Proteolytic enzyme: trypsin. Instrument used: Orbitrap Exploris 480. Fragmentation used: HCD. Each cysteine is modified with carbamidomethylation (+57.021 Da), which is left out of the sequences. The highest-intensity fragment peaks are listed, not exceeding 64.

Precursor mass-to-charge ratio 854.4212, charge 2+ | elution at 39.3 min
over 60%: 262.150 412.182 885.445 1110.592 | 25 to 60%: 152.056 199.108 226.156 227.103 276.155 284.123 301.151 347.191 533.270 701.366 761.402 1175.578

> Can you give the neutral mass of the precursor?
Computed: 1706.828 Da. Method: (m/z − 1.00728) × 2.

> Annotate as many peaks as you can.
276.155 y2 | 347.191 y3 | 533.270 y4 | 701.366 y6 | 885.445 y8 | 1110.592 y10 | 761.402 y14^2 | 284.123 b3 | 1175.578 b12 | 199.108 internal PE-CO | 226.156 internal PK | 227.103 internal PE | 412.182 internal PEGQ

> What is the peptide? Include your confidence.
DAPEGQPKPSPAWAEK - 99%

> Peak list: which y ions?
y2, y3, y4, y6, y8, y10 and y14.

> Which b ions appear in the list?
b3 and b12.

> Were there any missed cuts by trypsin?
No, none.